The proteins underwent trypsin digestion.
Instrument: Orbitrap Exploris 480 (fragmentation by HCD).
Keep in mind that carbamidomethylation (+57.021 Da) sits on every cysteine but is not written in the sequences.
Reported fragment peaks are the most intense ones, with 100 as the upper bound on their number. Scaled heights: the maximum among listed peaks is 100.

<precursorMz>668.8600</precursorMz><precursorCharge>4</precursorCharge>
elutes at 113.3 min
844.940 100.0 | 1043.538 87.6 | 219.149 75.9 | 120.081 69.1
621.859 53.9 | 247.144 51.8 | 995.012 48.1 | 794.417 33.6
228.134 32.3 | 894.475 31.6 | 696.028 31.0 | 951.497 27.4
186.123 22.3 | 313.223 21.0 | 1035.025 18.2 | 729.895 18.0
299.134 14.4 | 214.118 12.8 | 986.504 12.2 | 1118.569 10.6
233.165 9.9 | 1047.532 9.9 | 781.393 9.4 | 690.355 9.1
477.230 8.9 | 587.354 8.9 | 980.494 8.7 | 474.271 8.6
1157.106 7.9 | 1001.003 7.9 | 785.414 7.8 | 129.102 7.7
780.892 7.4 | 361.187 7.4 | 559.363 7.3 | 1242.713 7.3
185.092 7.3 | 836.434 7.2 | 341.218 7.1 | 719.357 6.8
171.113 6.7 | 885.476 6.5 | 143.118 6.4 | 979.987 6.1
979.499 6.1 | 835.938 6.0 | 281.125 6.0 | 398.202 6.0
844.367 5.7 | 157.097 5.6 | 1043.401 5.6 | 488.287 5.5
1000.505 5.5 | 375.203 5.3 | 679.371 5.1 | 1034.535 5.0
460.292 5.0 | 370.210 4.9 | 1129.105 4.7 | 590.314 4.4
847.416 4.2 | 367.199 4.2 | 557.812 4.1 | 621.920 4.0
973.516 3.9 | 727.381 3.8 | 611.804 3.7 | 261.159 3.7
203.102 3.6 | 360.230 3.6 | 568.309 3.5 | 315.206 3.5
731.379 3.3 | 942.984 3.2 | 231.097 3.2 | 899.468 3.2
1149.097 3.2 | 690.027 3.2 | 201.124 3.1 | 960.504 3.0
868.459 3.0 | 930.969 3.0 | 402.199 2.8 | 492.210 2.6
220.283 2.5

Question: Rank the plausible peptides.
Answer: VFLGGLPSNVTETDLRVFFGRYGK (confidence 99%)

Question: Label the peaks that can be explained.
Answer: 120.081 [immonium F]; 129.102 [y1-H2O]; 143.118 [LG-CO internal]; 157.097 [PS-CO internal]; 171.113 [LG internal]; 185.092 [PS internal]; 186.123 [y2-H2O]; 201.124 [VT internal]; 203.102 [TE-CO internal]; 214.118 [NV internal]; 219.149 [a2]; 228.134 [LGG internal]; 231.097 [TE internal]; 233.165 [FL-CO internal]; 247.144 [b2]; 261.159 [FL internal]; 281.125 [PSN-H2O internal]; 299.134 [PSN internal]; 341.218 [LGGL internal]; 360.230 [b3]; 367.199 [y3]; 375.203 [FLGG internal]; 398.202 [PSNV internal]; 402.199 [SNVT internal]; 474.271 [b5]; 559.363 [a6]; 587.354 [b6]; 621.859 [y10++]; 679.371 [y11++]; 696.028 [y18+++]; 727.381 [y6]; 729.895 [y12++]; 785.414 [y13-H2O++]; 794.417 [y13++]; 835.938 [y14-H2O++]; 836.434 [y14-NH3++]; 844.940 [y14++]; 868.459 [b9-NH3]; 885.476 [b9]; 894.475 [y15++]; 942.984 [y16-NH3++]; 951.497 [y16++]; 973.516 [y8]; 986.504 [y17-NH3++]; 995.012 [y17++]; 1034.535 [y18-H2O++]; 1035.025 [y18-NH3++]; 1043.538 [y18++]; 1157.106 [y21++]; 1242.713 [y10]

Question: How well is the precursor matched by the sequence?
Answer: The m/z calculates to 668.8603, so the error is -0.5 ppm.